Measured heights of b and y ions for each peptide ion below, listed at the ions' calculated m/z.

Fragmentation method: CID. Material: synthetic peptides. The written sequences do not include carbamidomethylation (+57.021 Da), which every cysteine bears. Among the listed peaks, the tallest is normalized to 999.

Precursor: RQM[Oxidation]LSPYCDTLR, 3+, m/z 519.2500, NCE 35
175.119	10	y1
216.605	30	b3(2+)
273.147	40	b4(2+)
285.167	70	b2
316.663	769	b5(2+)
332.658	50	y5(2+)
365.189	50	b6(2+)
389.251	50	y3
432.202	170	b3
446.721	100	b7(2+)
462.716	999	y7(2+)
504.278	150	y4
506.232	50	y8(2+)
526.736	40	b8(2+)
545.286	120	b4
584.250	20	b9(2+)
632.318	519	b5
634.774	40	b10(2+)
664.308	250	y5
691.316	20	b11(2+)
827.372	40	y6
892.435	20	b7
924.424	440	y7
1011.456	10	y8

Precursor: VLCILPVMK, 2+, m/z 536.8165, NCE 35
213.160	130	b2
278.153	10	y2
373.190	260	b3
430.740	999	y7(2+)
474.274	350	y4
486.274	120	b4
487.282	160	y8(2+)
587.359	210	y5
599.359	240	b5
700.443	380	y6
795.480	20	b7
860.473	629	y7
926.520	50	b8

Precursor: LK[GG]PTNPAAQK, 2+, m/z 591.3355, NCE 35
257.653	10	y5(2+)
275.171	10	y2
356.229	260	b2
514.298	30	y5
518.283	20	b9(2+)
534.793	50	y9(2+)
554.330	10	b4
628.341	20	y6
668.373	20	b5
826.442	999	y8
907.500	20	b8
1035.558	20	b9

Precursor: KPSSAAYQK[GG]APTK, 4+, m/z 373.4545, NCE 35
147.113	10	y1
173.110	50	y3(2+)
208.629	10	y4(2+)
226.155	100	b2
236.132	40	b5(2+)
248.160	10	y2
262.820	20	y6(3+)
271.650	110	b6(2+)
313.187	10	b3
317.175	90	y7(3+)
329.698	110	y5(2+)
340.854	110	y8(3+)
345.213	999	y3
353.182	140	b7(2+)
359.189	549	b9(3+)
364.533	200	y9(3+)
382.868	649	b10(3+)
393.727	80	y6(2+)
400.219	50	b4
415.219	10	b11(3+)
416.250	100	y4
417.211	140	b8(2+)
422.554	270	y11(3+)
454.905	10	y12(3+)
471.256	180	b5
475.259	380	y7(2+)
510.777	440	y8(2+)
538.280	529	b9(2+)
542.293	160	b6
546.296	80	y9(2+)
573.799	70	b10(2+)
705.357	30	b7

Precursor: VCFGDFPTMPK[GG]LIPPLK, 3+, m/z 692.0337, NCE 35
227.655	40	y4(2+)
260.197	240	y2
340.739	10	y6(2+)
357.250	40	y3
407.175	60	b3
454.302	430	y4
461.808	30	y7(2+)
464.196	20	b4
510.334	679	y8(2+)
567.386	90	y5
575.854	190	y9(2+)
579.223	120	b5
626.378	80	y10(2+)
674.905	320	y11(2+)
680.471	170	y6
697.815	30	b11(2+)
726.292	120	b6
748.439	200	y12(2+)
754.357	30	b12(2+)
805.952	50	y13(2+)
810.899	60	b13(2+)
823.344	50	b7
834.463	509	y14(2+)
859.426	20	b14(2+)
907.952	999	b15(2+)
922.608	70	y7
924.392	80	b8
964.494	20	b16(2+)
988.013	30	y16(2+)
1019.661	160	y8
1055.432	160	b9
1150.702	20	y9
1152.485	20	b10
1348.802	20	y11